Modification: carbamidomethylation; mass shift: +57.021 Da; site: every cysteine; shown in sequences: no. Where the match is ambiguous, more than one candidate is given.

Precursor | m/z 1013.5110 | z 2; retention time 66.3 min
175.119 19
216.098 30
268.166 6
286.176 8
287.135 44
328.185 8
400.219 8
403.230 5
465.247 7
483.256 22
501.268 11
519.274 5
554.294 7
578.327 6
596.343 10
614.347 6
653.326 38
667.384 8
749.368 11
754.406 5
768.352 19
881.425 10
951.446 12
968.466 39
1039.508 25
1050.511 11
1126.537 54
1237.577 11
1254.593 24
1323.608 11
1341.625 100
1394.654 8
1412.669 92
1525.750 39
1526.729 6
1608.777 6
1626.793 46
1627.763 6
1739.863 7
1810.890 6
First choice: SQALTLASQSASIDSYLDR
Probability correct: 0.99
Chemical formula: C85H140N24O33
Precursor error: +3.0 ppm
Protein: Nuclear pore complex protein Nup85 (SMACR_12117, A0A8S8ZW41)
Residues whose order the peaks leave open: S1-Q2, S12-I13, S15-Y16, L17-D18
Peaks accounted for: y1 = 175.119, y3 = 403.230, y5 = 653.326, y6 = 768.352, y8 = 968.466, y9 = 1039.508, y10 = 1126.537, y11 = 1254.593, y12 = 1341.625, y13 = 1412.669, y14 = 1525.750, y15 = 1626.793, y16 = 1739.863, b2 = 216.098, b3 = 287.135, b4 = 400.219, b5 = 501.268, b6 = 614.347, y8-NH3 = 951.446, y11-NH3 = 1237.577, y12-H2O = 1323.608, y13-H2O = 1394.654, y15-H2O = 1608.777, b5-H2O = 483.256, b6-H2O = 596.343, b7-H2O = 667.384, b8-H2O = 754.406, ALT-H2O internal = 268.166, ALT internal = 286.176
Likely interfering peptide: VLDM[Oxidation]QDGSIVAMTETGDVK (2+, m/z 1012.98): b3 = 328.185, y5 = 519.274, y7 = 749.368, y10 = 1050.511

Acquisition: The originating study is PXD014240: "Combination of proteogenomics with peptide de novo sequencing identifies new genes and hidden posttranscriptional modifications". The analysed material came from Sordaria macrospora. Recorded for this sample: strain: R19027 (wild type); genotype: wild type; genome: PRJNA391581; material: mycelium; time: 7 days; medium: BMM liquid medium; method: trypsin digestion, pH 8. Peptides were produced with trypsin as the protease.